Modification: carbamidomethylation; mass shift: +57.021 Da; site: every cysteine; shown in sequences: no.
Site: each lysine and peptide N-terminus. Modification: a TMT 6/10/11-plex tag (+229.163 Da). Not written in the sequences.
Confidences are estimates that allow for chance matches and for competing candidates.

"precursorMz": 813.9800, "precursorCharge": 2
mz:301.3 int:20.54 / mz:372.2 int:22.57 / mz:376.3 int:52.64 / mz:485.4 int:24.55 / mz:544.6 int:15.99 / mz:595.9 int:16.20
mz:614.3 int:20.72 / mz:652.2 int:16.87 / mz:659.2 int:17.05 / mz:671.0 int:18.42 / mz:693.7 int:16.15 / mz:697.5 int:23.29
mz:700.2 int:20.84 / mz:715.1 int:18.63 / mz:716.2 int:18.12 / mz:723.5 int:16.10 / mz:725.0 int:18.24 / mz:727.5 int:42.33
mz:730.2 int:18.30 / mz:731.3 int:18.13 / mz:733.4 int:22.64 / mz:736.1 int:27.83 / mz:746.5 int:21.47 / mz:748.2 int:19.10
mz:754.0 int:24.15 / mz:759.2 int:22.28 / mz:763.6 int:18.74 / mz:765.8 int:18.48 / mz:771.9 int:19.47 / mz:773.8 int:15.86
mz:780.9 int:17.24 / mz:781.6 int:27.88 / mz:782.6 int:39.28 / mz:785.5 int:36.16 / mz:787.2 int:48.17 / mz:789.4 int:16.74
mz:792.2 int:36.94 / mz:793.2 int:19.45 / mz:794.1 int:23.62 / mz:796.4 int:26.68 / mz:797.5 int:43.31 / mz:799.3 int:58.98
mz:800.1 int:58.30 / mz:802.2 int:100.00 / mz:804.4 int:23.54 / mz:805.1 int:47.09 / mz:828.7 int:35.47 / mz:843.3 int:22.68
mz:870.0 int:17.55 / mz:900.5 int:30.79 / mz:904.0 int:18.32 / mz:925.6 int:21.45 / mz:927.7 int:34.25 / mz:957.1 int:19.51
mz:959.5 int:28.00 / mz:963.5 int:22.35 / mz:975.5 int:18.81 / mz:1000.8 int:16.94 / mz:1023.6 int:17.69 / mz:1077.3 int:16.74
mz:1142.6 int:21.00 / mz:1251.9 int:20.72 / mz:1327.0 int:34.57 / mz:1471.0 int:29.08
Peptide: AALELTFFEK [near certain, 99%]
PTMs: only the fixed ones; Elemental formula: C72[13C]8H125N13[15N]2O20; Precursor error: +1.2 ppm; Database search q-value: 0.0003; Protein match: E3 ubiquitin-protein ligase HECTD1 (PAPYR_2937, A0ABQ8UNF3); Protein positions: 121-130; Residues the ladder does not order: F8-E9
Peak identities: {"799.3": "y4", "376.3": "y1", "805.1": "precursor-H2O^2", "727.5": "b5", "828.7": "b6", "1327.0": "y9", "900.5": "y5", "485.4": "b3", "372.2": "b2", "1142.6": "y7", "614.3": "b4", "301.3": "b1", "975.5": "b7"}

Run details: Taxonomy: Paratrimastix pyriformis. Recorded for this sample: material: cells; tmt channels: differential centrifugation subcellular fractions (LOPIT). Protease for the digest: trypsin. These are CID spectra acquired on Orbitrap Fusion. Low-resolution MS/MS; allow 0.5 m/z on fragment masses.